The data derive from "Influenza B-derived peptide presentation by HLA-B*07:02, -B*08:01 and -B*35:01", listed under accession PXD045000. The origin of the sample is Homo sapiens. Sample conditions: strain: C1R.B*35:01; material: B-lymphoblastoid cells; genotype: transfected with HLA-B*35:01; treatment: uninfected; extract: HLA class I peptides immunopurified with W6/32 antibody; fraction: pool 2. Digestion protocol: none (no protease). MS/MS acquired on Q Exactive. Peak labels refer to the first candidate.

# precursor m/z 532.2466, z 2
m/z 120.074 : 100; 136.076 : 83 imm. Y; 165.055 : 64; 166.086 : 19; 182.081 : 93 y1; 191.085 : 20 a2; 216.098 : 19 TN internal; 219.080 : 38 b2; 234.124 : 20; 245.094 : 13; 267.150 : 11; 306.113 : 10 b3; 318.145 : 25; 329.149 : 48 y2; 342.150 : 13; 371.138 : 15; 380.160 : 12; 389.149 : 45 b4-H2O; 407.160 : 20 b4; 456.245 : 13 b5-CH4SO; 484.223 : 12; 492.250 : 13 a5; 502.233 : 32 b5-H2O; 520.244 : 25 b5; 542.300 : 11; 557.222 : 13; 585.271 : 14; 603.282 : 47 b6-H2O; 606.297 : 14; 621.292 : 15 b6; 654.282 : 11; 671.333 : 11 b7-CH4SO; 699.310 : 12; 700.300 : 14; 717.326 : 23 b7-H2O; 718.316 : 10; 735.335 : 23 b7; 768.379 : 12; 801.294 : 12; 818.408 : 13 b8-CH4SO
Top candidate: M(ox)ASTLTNFY
Confidence in the match: 0.99
Runners-up: none
Modifications: oxidation on M1; Elemental formula: C47H70N10O16S; Error: +8.9 ppm; Bond coverage: 7 of 8; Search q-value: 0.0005; Protein match: StAR-related lipid transfer protein 4 (STARD4, Q96DR4); Protein's organism: Homo sapiens; Measured neutral mass: 1062.479 Da